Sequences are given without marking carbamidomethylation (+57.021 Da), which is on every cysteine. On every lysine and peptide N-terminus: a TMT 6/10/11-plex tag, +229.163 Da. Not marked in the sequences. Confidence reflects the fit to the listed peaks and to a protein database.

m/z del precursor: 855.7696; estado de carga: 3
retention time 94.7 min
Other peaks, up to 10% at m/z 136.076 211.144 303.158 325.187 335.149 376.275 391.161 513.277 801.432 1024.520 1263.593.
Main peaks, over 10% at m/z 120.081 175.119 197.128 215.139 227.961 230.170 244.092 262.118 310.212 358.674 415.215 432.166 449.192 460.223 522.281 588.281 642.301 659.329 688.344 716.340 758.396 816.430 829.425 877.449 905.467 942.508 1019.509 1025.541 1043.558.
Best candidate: DDQQLITLFNENFVPINCR (99%)
Formula: C110[13C]4H178N29[15N]O35S | Monoisotopic mass: 2564.2896 Da | Error: -1.0 ppm | Share of listed intensity explained: 83% | Cleavages seen: 13 of 18 | Source protein: LD32918p (udt, Q9VCI4) | Order taken from the database: D1-D2, L8-E11, P15-I16
Fragment assignments: {"120.08": "imm F", "175.12": "y1", "197.13": "internal VP", "211.14": "internal PI", "215.14": "internal IT", "230.17": "cleaved tag", "244.09": "internal DQ", "262.12": "internal FN", "310.21": "internal VPI", "325.19": "internal PIN", "335.15": "y2", "391.16": "internal FNE", "432.17": "y3-NH3", "449.19": "y3", "460.22": "b2", "588.28": "b3", "642.30": "y5-NH3", "659.33": "y5", "688.34": "a4", "716.34": "b4", "758.40": "y6", "801.43": "a5", "829.43": "b5", "905.47": "y7", "942.51": "b6", "1019.51": "y8", "1025.54": "b7-H2O", "1043.56": "b7"}

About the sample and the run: The biological material was derived from Drosophila melanogaster. Digestion: trypsin. Instrument: Orbitrap Fusion, HCD.